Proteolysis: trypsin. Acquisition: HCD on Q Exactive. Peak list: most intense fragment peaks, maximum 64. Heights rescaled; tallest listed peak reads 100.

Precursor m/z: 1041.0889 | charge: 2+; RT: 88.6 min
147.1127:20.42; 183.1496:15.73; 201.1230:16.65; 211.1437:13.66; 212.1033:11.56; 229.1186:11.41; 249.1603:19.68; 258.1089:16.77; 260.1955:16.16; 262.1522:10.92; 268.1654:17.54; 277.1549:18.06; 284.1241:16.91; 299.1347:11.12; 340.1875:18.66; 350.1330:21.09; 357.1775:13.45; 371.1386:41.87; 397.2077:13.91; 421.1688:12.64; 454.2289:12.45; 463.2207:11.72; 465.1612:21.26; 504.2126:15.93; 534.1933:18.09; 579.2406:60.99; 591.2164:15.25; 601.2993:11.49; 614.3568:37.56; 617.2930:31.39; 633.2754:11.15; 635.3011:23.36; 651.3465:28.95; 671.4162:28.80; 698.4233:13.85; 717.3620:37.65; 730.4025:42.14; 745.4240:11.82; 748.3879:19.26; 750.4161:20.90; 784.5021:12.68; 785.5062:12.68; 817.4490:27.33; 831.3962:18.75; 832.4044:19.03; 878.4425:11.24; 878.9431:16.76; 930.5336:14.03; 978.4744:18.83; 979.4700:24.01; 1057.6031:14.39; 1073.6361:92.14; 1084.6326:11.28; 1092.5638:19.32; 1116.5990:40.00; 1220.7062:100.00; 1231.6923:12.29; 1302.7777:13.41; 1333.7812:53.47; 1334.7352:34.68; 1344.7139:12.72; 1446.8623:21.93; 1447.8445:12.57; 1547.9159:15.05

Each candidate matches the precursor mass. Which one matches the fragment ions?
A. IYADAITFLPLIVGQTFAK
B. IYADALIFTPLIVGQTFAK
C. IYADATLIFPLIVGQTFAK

Answer: C, IYADATLIFPLIVGQTFAK.

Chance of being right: 99%
Peak labels:
- 147.1127: y1
- 651.3465: y6
- 750.4161: y7
- 1073.6361: y10
- 1220.7062: y11
- 1333.7812: y12
- 1446.8623: y13
- 1547.9159: y14
- 277.1549: b2
- 463.2207: b4
- 635.3011: b6
- 748.3879: b7
- 201.1230: y2-NH3
- 617.2930: b6-H2O
- 249.1603: a2
- 258.1089: ADA internal
- 350.1330: YAD internal
- 421.1688: YADA internal